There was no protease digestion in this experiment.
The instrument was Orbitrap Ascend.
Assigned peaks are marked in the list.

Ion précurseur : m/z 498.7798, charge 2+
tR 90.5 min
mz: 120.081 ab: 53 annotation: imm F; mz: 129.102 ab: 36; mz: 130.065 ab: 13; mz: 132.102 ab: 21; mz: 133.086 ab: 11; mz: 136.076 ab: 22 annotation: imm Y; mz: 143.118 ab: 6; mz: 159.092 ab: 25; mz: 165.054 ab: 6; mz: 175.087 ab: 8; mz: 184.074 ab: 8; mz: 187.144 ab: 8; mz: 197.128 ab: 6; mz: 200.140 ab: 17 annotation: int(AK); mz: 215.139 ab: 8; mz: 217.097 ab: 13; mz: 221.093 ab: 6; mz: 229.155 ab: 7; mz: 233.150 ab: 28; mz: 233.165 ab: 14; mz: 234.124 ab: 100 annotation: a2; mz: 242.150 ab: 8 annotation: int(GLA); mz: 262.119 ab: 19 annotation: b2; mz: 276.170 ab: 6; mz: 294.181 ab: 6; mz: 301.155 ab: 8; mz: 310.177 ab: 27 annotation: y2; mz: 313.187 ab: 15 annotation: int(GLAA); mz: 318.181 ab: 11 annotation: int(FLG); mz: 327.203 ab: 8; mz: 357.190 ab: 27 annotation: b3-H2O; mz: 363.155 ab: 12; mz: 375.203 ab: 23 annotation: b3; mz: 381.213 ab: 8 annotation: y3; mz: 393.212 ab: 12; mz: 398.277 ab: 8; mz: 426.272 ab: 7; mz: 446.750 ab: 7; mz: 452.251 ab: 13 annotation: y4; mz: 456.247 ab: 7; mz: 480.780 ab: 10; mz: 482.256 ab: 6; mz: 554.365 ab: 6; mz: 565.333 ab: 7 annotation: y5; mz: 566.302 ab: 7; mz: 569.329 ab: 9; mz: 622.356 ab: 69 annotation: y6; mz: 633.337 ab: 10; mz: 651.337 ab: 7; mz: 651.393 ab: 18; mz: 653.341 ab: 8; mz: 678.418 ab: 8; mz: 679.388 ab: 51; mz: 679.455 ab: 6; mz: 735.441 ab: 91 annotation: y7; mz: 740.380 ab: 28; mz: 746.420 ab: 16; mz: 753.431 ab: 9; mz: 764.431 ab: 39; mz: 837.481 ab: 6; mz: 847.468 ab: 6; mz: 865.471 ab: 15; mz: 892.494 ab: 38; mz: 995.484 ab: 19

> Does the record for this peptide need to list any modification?
No, nothing to report.

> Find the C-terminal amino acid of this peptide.
Tyrosine, Y.

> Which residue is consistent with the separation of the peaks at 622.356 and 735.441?
The separation is 113.085, consistent with leucine or isoleucine (L/I) at residue mass 113.084.

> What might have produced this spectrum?
NFLGLAAKY (confident, 99%)

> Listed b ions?
b2 and b3.

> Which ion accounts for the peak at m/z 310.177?
It is y2 at m/z 310.177: the last 2 residues (KY), charge 1+.

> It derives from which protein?
Serine palmitoyltransferase 3 (SPTLC3, Q9NUV7), residues 169 to 177.